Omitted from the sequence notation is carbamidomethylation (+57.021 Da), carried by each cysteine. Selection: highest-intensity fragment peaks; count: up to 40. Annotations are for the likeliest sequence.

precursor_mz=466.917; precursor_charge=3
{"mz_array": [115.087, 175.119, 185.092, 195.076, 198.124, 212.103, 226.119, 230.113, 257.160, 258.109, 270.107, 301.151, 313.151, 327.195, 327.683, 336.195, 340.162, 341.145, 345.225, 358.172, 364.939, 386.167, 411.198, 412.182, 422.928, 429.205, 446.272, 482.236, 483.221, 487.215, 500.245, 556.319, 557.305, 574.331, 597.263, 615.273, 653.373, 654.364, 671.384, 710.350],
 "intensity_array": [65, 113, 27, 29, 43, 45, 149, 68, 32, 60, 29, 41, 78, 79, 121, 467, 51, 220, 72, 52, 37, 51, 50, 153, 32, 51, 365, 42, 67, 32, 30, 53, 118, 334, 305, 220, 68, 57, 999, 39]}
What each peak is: 175.119 (y_1+ +R) | 345.225 (y_3+ +AV) | 446.272 (y_4+ +T) | 574.331 (y_5+ +Q) | 671.384 (y_6+ +P) | 336.195 (y_6++) | 230.113 (b_2+ +QT) | 358.172 (b_4+ +GA) | 429.205 (b_5+ +A) | 500.245 (b_6+ +A) | 615.273 (b_7+ +D) | 257.160 (y_2-NH3+) | 556.319 (y_5-H2O+) | 557.305 (y_5-NH3+) | 653.373 (y_6-H2O+) | 327.683 (y_6-NH3++) | 212.103 (b_2-H2O+) | 270.107 (b_3-NH3+) | 340.162 (b_4-H2O+) | 341.145 (b_4-NH3+) | 411.198 (b_5-H2O+) | 412.182 (b_5-NH3+) | 482.236 (b_6-H2O+) | 483.221 (b_6-NH3+) | 597.263 (b_7-H2O+) | 710.350 (b_8-H2O+) | 198.124 (int PQ-CO) | 226.119 (int PQ) | 258.109 (int AAD) | 301.151 (int QTA)
Rank 1: QTGAAADIPQTAVR
Confidence in the match: 0.99
Modifications: none
Formula: C58H99N19O21
Calculated mass: 1397.7263 Da
Share of listed intensity explained: 90%
Source protein: Protein FAM90A1 (FAM90A1, Q86YD7)
Residues: 203-216
Organism: Homo sapiens
Residues the ladder does not order: Q1-T2, G3-A4, A12-V13

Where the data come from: Sample organism: Homo sapiens. Protease for the digest: trypsin. Fragmentation type: HCD.